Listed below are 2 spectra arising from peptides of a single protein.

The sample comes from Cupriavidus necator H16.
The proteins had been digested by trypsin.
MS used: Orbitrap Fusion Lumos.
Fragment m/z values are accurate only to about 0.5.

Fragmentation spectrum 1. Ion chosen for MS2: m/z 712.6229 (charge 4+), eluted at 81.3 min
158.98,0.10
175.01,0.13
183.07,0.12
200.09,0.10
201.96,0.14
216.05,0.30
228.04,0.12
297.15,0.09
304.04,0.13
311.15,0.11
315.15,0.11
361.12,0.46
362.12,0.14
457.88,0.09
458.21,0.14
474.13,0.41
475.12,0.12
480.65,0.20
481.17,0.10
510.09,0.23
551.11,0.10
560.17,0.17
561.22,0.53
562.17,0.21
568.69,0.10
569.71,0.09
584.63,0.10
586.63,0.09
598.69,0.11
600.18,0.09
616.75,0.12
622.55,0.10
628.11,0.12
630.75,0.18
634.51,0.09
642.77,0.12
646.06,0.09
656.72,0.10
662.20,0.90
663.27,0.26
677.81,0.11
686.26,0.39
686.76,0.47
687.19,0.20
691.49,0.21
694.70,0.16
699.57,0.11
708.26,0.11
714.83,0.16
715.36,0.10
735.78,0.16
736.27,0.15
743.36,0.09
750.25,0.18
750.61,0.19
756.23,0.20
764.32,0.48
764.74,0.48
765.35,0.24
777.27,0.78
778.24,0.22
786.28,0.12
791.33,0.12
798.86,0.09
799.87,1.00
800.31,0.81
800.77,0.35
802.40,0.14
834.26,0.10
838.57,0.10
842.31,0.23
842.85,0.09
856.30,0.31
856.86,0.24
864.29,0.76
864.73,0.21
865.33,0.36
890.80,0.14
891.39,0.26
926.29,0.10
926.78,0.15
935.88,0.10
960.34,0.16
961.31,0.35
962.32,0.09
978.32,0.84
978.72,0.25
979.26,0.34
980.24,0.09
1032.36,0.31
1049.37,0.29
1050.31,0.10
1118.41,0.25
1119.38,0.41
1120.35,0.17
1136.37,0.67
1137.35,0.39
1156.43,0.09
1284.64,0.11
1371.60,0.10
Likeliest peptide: VSKPTTTSKEIAQVGAISANSDTSIGER
Match probability: 0.99
Peak identities:
- y1, 175.01
- y2, 304.04
- y3, 361.12
- y4, 474.13
- y5, 561.22
- y6, 662.20
- y7, 777.27
- y8, 864.29
- y9, 978.32
- y10, 1049.37
- y11, 1136.37
- y11(2+), 568.69
- y17(2+), 838.57
- b3, 315.15
- b7, 715.36
- b8, 802.40
- b13, 1371.60
- b13(2+), 686.76
- b14(2+), 735.78
- b15(2+), 764.32
- b16(2+), 799.87
- b17(2+), 856.30
- b19(2+), 935.88
- y9-H2O, 960.34
- y9-NH3, 961.31
- y10-NH3, 1032.36
- y11-H2O, 1118.41
- y11-NH3, 1119.38
- a2, 158.98
- precursor-H2O(4+), 708.26
- y3 isotope, 362.12
- y4 isotope, 475.12
- y5 isotope, 562.17
- y6 isotope, 663.27
- y7 isotope, 778.24
- y9-NH3 isotope, 962.32
- y10 isotope, 1050.31
- y11-NH3 isotope, 1120.35
- y11 isotope, 1137.35

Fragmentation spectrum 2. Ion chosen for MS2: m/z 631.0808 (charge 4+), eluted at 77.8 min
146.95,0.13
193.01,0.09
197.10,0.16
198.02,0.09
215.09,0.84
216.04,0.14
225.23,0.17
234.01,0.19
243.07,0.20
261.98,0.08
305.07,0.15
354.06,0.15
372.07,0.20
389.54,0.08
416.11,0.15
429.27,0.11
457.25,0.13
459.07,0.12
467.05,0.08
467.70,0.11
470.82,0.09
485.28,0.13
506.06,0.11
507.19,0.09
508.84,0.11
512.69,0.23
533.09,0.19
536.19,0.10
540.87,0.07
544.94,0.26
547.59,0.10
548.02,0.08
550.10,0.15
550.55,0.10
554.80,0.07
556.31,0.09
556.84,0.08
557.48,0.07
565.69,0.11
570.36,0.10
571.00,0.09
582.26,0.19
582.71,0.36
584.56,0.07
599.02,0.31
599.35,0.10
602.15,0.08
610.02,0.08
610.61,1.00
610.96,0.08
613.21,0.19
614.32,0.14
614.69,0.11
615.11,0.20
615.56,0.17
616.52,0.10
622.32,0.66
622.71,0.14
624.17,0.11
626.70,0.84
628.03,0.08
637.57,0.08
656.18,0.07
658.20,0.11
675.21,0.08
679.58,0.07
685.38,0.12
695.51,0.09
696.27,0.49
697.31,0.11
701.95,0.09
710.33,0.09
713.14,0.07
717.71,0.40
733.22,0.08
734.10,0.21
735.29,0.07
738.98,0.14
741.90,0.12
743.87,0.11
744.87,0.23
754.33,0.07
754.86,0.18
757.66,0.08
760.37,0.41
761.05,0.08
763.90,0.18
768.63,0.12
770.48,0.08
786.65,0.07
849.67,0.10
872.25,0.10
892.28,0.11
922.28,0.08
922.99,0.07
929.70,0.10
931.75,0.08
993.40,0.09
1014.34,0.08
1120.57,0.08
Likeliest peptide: EIELKDKLQNM(+15.99)GAQM(+15.99)VKEVASK
Match probability: 0.99
Peak identities:
- y1, 146.95
- y2, 234.01
- y3, 305.07
- y5, 533.09
- y7, 760.37
- y11(2+), 582.71
- y12(2+), 656.18
- y16(3+), 599.02
- y19(3+), 717.71
- b2, 243.07
- b3, 372.07
- b5, 613.21
- b13(2+), 743.87
- b3-H2O, 354.06
- b4-H2O, 467.05
- a2, 215.09
- b8(2+) or b4, 485.28
- precursor-H2O(4+), 626.70

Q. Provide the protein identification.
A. Chaperonin GroEL (groEL, Q0KDR7).

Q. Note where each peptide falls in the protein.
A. EIELKDKLQNMGAQMVKEVASK (59-80), VSKPTTTSKEIAQVGAISANSDTSIGER (134-161).

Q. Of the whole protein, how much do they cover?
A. In residues: 50 of 547, or 9%.